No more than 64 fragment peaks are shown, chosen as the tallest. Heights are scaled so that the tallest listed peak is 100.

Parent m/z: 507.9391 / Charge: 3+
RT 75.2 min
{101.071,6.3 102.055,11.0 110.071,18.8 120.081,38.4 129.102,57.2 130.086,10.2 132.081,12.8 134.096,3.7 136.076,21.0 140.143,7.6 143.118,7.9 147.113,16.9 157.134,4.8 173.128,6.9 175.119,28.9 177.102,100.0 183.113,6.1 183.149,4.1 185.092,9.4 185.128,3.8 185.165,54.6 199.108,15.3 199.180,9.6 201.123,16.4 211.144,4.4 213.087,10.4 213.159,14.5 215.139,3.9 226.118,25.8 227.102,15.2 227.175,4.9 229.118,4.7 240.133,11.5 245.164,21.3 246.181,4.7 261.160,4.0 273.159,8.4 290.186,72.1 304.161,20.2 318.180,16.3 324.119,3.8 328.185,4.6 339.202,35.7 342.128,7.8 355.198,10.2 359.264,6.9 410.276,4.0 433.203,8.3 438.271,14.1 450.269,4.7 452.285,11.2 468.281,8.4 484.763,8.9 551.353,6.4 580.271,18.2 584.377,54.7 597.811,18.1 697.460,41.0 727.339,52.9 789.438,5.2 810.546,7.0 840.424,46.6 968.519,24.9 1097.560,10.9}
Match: VLDPEKLFFEER
Assignment confidence: very strong, 99%
Formula: C71H108N16O21; Calculated mass: 1520.7875 Da; Intensity explained: 35%; Bond coverage: 10 of 11
Interpreted peaks: {"immonium E": 102.055, "immonium F": 120.081, "y1": 175.119, "a2": 185.165, "b2": 213.159, "y2": 304.161, "int. DPE-H2O": 324.119, "b3": 328.185, "int. DPE": 342.128, "int. PEK": 355.198, "y3": 433.203, "int. PEKL": 468.281, "y7^2": 484.763, "y4": 580.271, "y9^2": 597.811, "y5": 727.339, "y6": 840.424, "y7": 968.519, "y8": 1097.560}

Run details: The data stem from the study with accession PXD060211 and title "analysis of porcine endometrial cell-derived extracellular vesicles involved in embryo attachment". Sample origin: Sus scrofa domesticus. Recorded for this sample: strain: primary endometrial cells; material: extracellular vesicles from cell culture medium; medium: DMEM without fetal bovine serum. The protein sample was treated with trypsin for digestion. Which instrument? Q Exactive.